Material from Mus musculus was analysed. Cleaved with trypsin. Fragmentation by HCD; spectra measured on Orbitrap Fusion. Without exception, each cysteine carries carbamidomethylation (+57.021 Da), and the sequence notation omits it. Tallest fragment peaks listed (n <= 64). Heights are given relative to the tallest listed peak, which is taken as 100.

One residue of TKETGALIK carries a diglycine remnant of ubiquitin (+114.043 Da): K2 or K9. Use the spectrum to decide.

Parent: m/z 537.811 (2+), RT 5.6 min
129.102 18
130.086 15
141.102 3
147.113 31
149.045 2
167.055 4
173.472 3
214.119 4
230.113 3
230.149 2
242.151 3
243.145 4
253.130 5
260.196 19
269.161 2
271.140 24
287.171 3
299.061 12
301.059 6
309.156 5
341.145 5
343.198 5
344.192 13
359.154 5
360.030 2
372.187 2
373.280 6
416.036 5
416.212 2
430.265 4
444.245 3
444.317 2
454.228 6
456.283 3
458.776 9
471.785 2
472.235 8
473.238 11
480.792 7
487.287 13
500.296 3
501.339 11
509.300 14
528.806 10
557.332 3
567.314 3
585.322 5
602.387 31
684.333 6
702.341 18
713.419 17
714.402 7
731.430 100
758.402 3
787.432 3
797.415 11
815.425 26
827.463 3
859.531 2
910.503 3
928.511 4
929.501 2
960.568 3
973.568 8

site: K2 | peptide: TK[GG]ETGALIK. Putting the modification on K2 matches y1+ at 147.113, y6+ at 602.387 and y7+ at 731.430; putting it on K9 does not.

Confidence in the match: 99%
Marked peaks: {"129.10": "y1-H2O+", "130.09": "y1-NH3+", "147.11": "y1+", "230.11": "internal-TGA", "242.15": "internal-GAL", "260.20": "y2+", "343.20": "internal-TGAL", "344.19": "b2+", "359.15": "internal-ETGA", "372.19": "internal-K[GG]E", "373.28": "y3+", "444.32": "y4+", "473.24": "b3+", "487.29": "y8++", "501.34": "y5+", "528.81": "parent-H2O++", "602.39": "y6+", "684.33": "b6-H2O+", "702.34": "b6+", "713.42": "y7-H2O+", "714.40": "y7-NH3+", "731.43": "y7+", "787.43": "a7+", "797.42": "b7-H2O+", "815.43": "b7+", "910.50": "b8-H2O+", "928.51": "b8+", "973.57": "y8+"}